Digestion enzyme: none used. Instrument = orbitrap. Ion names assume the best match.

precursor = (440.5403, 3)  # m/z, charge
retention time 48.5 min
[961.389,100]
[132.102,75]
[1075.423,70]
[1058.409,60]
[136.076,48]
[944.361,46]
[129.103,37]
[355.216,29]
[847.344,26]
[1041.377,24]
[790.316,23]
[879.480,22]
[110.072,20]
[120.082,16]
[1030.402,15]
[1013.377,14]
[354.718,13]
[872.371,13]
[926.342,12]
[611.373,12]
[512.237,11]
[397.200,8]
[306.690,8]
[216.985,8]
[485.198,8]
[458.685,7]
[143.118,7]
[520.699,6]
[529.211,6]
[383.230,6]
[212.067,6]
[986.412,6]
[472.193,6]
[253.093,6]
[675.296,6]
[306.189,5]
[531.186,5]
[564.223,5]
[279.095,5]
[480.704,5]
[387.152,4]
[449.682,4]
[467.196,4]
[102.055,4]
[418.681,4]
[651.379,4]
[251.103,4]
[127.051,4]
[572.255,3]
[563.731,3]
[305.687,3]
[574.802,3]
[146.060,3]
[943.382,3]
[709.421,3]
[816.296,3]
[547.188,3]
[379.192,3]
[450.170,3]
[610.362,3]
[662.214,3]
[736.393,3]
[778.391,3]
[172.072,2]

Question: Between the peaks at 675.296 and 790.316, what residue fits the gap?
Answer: Taking the difference yields 115.020, in agreement with aspartate (D), residue mass 115.027.

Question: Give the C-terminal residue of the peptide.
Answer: L/I = leucine or isoleucine.

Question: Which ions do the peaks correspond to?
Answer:
mz,ion
961.389,b8
132.102,y1
1075.423,b9
1058.409,b9-17
136.076,Imm-Y
944.361,b8-17
847.344,b7
790.316,b6
110.072,Imm-H
512.237,b4
397.200,b3
529.211,b9-18^2
472.193,b8-18^2
253.093,int. HD
675.296,b5
531.186,int. HDYD
387.152,b6-17^2
943.382,b8-18
379.192,b3-18
172.072,int. GN

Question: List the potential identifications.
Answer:
* KMHDYDGNNLL (secure, 99%)

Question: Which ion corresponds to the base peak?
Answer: You are looking at b8 at m/z 961.389, which corresponds to the first 8 residues (KMHDYDGN), charge 1+.

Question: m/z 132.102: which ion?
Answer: Ion y1 is the peak at m/z 132.102: the last residue (L), charge 1+.

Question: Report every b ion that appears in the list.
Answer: b3, b4, b5, b6, b7, b8 and b9.